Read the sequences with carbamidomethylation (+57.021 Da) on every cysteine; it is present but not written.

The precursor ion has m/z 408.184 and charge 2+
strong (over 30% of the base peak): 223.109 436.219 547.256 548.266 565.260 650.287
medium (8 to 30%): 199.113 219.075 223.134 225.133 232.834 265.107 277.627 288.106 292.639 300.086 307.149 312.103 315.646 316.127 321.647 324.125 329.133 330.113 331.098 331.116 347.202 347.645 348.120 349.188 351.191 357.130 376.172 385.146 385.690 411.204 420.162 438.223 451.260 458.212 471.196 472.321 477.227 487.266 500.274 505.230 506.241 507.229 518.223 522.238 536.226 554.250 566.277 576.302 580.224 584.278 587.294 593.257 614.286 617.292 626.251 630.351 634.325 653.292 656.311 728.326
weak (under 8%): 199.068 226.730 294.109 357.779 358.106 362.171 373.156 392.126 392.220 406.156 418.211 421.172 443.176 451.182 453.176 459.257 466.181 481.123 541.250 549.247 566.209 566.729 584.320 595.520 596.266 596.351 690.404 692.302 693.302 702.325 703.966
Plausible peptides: {"SYESMAK": "95%"}
Molecular formula: C34H54N8O13S | Theoretical neutral mass: 814.3531 Da | Explained intensity: 24% | Cleavages seen: 4 of 6 | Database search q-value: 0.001
What each peak is: {"y5": 565.260, "y4": 436.219, "a2": 223.109, "y5-H2O": 547.256, "y6": 728.326, "ESM-H2O internal": 330.113, "ESM internal": 348.120, "y3": 349.188, "y4-H2O": 418.211}

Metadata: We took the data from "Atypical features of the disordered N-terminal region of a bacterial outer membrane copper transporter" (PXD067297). Origin (species): Caulobacter vibrioides NA1000. Conditions of this sample: strain: NA1000; medium: PYE. The digestion used trypsin. The instrument was timsTOF Pro.